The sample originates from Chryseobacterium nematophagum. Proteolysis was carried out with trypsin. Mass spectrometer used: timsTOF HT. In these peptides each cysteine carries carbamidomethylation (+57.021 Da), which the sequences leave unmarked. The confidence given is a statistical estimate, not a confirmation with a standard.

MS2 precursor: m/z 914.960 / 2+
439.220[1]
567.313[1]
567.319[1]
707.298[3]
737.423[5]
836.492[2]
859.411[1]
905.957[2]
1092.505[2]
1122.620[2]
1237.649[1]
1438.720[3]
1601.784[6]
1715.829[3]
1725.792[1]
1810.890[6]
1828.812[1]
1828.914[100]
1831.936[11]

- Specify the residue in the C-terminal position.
  Lysine (K)

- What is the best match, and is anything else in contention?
  INYSNDGTQVGLKEYK (near certain)

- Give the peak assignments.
  439.220: y3
567.313: y4
737.423: y6
836.492: y7
1122.620: y10
1237.649: y11
1438.720: y13
1601.784: y14
1715.829: y15
707.298: b6
1092.505: b10
905.957: prec-H2O(2+)
1828.914: prec

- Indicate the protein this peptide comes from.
  RHS repeat protein (D1631_08405, A0A3M7TEC9), residues 565 to 580 (shared; other genes: 1).